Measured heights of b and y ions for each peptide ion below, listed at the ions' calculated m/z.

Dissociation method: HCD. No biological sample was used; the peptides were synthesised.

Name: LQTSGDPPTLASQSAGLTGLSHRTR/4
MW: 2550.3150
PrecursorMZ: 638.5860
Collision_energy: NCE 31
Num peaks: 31
175.119 7 y1
242.150 41 b2
276.167 2 y2
343.198 8 b3
413.736 2 y7(2+)
461.920 1 y13(3+)
464.260 5 y8(2+)
487.251 2 b5
520.802 4 y9(2+)
549.312 29 y10(2+)
552.304 2 y16(3+)
584.831 34 y11(2+)
602.278 30 b6
618.338 6 y18(3+)
628.347 78 y12(2+)
650.689 60 y19(3+)
692.376 39 y13(2+)
699.331 6 b7
735.892 100 y14(2+)
771.411 89 y15(2+)
796.384 2 b8
826.464 2 y7
827.953 26 y16(2+)
878.477 31 y17(2+)
897.431 18 b9
927.003 19 y18(2+)
927.512 19 y8
975.529 13 y19(2+)
1010.515 7 b10
1061.554 3 y21(2+)
1081.552 3 b11

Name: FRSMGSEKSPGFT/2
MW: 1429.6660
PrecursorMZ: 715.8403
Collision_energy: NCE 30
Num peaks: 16
120.066 4 y1
267.134 17 y2
304.177 6 b2
421.208 100 y4
505.740 8 b9(2+)
508.240 22 y5
554.266 11 b10(2+)
579.271 7 b5
582.777 12 b11(2+)
636.335 4 y6
642.306 31 y12(2+)
656.311 67 b12(2+)
795.345 25 b7
923.440 45 b8
1010.472 69 b9
1164.547 4 b11

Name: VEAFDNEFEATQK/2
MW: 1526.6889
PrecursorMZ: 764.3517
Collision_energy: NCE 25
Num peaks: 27
147.113 8 y1
229.118 100 b2
275.171 9 y2
300.155 61 b3
376.219 22 y3
447.224 7 b4
447.256 25 y4
483.730 1 y8(2+)
541.243 2 y9(2+)
562.251 8 b5
576.299 20 y5
614.778 10 y10(2+)
650.296 24 y11(2+)
676.294 3 b6
714.818 8 y12(2+)
723.367 38 y6
805.336 7 b7
852.410 19 y7
952.405 2 b8
966.453 32 y8
1081.480 72 y9
1152.484 2 b10
1228.548 54 y10
1253.532 1 b11
1299.585 79 y11
1381.591 1 b12
1428.628 6 y12

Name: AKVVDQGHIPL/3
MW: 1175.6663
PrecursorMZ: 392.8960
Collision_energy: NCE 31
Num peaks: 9
132.102 30 y1
200.139 68 b2
229.155 98 y2
299.208 43 b3
398.276 23 b4
418.225 100 b8(2+)
513.303 27 b5
698.383 25 b7
835.442 88 b8

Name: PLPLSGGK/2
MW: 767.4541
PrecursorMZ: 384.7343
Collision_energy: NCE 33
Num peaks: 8
147.113 63 y1
204.134 19 y2
211.144 77 b2
261.156 14 y3
279.666 14 y6(2+)
348.188 54 y4
461.272 23 y5
558.325 100 y6

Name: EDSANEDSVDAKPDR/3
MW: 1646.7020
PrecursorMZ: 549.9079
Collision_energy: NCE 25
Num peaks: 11
175.119 9 y1
245.077 12 b2
293.669 4 y5(2+)
387.199 10 y3
444.233 16 y8(2+)
501.746 44 y9(2+)
566.267 60 y10(2+)
623.289 100 y11(2+)
658.807 18 y12(2+)
702.323 47 y13(2+)
759.837 6 y14(2+)

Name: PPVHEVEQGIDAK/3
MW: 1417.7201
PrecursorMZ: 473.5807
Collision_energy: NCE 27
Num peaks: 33
147.113 20 y1
195.113 1 b2
216.124 9 b4(2+)
218.150 100 y2
223.634 1 y4(2+)
280.645 69 b5(2+)
294.181 4 b3
330.179 53 b6(2+)
333.177 25 y3
380.695 15 y7(2+)
394.701 59 b7(2+)
430.230 3 y8(2+)
431.240 31 b4
446.261 8 y4
458.730 33 b8(2+)
487.241 22 b9(2+)
494.751 1 y9(2+)
503.282 70 y5
543.783 2 b10(2+)
560.283 48 b5
563.280 27 y10(2+)
601.296 37 b11(2+)
612.815 6 y11(2+)
631.341 35 y6
659.351 26 b6
661.341 70 y12(2+)
760.384 43 y7
788.394 28 b7
859.452 11 y8
916.452 6 b8
973.474 10 b9
988.495 5 y9
1125.553 2 y10

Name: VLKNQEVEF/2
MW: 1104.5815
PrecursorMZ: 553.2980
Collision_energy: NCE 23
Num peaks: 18
166.086 51 y1
213.160 41 b2
295.129 43 y2
341.255 2 b3
356.703 9 b6(2+)
394.197 11 y3
406.237 17 b7(2+)
455.298 3 b4
470.759 62 b8(2+)
503.764 5 y8(2+)
523.240 7 y4
583.356 9 b5
712.399 30 b6
765.341 6 y6
811.467 100 b7
893.436 94 y7
940.510 53 b8
1006.520 18 y8

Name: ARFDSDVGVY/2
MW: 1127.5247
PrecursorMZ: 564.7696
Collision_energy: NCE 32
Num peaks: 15
182.081 63 y1
228.146 2 b2
281.150 6 y2
346.654 3 b6(2+)
375.214 1 b3
396.188 2 b7(2+)
424.698 3 b8(2+)
437.239 1 y4
474.233 1 b9(2+)
490.241 8 b4
577.273 3 b5
692.300 50 b6
791.368 9 b7
848.390 100 b8
947.458 18 b9

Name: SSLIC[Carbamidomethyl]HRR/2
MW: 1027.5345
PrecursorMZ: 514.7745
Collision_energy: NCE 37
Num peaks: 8
175.071 6 b2
175.119 100 y1
288.155 16 b3
371.200 7 y5(2+)
427.743 10 y6(2+)
628.310 8 y4
698.329 6 b6
854.430 11 b7

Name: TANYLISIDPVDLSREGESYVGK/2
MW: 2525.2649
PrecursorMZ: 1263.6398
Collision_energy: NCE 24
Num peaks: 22
204.134 7 y2
303.203 11 y3
450.198 16 b4
553.298 17 y5
563.282 32 b5
676.366 25 b6
739.362 8 y7
763.398 10 b7
768.389 7 y14(2+)
925.960 17 y17(2+)
982.502 7 y18(2+)
991.509 43 b9
1039.044 7 y19(2+)
1111.538 12 y10
1112.542 8 b20(2+)
1190.587 8 b22(2+)
1224.622 36 y11
1302.658 12 b12
1535.770 100 y14
1650.797 27 y15
1763.881 9 y16
1850.913 31 y17